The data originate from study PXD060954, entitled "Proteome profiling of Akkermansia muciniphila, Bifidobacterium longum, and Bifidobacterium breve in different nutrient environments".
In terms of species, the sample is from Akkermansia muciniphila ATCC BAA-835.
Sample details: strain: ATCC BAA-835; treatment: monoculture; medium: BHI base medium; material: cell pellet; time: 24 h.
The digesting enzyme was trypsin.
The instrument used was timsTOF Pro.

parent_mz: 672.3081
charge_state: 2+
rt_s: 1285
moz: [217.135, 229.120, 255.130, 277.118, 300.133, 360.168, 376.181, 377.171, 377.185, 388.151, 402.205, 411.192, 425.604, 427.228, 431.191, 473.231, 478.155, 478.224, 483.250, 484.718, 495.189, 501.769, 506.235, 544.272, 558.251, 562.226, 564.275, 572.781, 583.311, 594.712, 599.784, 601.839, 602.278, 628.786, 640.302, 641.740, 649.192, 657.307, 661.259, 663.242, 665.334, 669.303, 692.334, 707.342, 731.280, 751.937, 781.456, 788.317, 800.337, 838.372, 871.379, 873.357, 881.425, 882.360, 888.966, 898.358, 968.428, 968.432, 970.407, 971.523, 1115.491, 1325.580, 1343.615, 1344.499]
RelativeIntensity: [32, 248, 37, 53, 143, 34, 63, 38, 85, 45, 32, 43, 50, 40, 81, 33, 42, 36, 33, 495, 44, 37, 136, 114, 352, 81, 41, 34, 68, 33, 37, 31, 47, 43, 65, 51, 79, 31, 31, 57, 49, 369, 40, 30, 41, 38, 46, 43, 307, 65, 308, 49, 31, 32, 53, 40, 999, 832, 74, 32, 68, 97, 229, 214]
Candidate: LDFPAMYEAMR
Conf.: 99%
Close rivals: none
Chemical formula: C60H90N14O17S2 | Mass error: -2.5 ppm | Matched intensity: 52% | Cleavages seen: 6 of 10 | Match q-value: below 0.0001
Labelled peaks: b2 229.120; int. PAM 300.133; y3-NH3 360.168; b3 376.181; int. DFPA 431.191; b4 473.231; y8(2+) 484.718; int. AMYE 495.189; y4 506.235; b5 544.272; y9(2+) 558.251; b6-H2O 657.307; y5 669.303; y6 800.337; b7 838.372; y7 871.379; y8 968.432; y9 1115.491